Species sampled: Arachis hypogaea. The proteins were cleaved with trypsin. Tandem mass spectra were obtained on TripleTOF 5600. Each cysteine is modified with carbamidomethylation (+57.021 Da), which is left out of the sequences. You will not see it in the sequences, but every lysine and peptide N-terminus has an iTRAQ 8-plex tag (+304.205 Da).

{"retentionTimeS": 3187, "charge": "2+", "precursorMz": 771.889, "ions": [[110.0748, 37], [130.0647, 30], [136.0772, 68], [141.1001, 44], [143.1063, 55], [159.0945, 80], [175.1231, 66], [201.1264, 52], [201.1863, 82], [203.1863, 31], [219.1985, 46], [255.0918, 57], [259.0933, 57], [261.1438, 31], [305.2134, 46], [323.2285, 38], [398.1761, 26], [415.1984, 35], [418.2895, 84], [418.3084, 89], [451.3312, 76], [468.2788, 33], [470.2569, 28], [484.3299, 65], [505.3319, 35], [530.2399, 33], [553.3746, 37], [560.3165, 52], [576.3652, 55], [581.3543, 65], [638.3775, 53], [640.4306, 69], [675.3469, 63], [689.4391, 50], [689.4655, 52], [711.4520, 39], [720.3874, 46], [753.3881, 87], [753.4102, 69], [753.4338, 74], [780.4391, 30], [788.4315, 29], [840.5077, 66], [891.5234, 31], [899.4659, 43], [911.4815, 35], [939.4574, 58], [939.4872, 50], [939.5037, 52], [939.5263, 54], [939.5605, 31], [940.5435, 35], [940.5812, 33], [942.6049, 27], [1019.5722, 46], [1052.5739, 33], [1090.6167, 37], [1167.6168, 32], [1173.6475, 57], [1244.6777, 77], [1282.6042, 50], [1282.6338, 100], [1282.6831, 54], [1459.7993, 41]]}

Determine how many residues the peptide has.
10 residues in total.

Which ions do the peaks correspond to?
b8+	1282.63
b1+	418.29
imm(W)	159.09
b4+	753.41
imm(Y)	136.08
b2+	581.35
b3+	638.38
b5+	939.49
whole tag	305.21
a2+	553.37
internal DWI	415.20
b6+	1052.57
b7+	1167.62
y2+	261.14

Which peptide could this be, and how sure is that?
IYGDWIDDIE
Assignment confidence: 99%

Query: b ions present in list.
b1, b2, b3, b4, b5, b6, b7 and b8.

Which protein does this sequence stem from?
C3H1-type domain-containing protein (Ahy_Scaffold1g107432, A0A444WVS8), residues 367 to 376.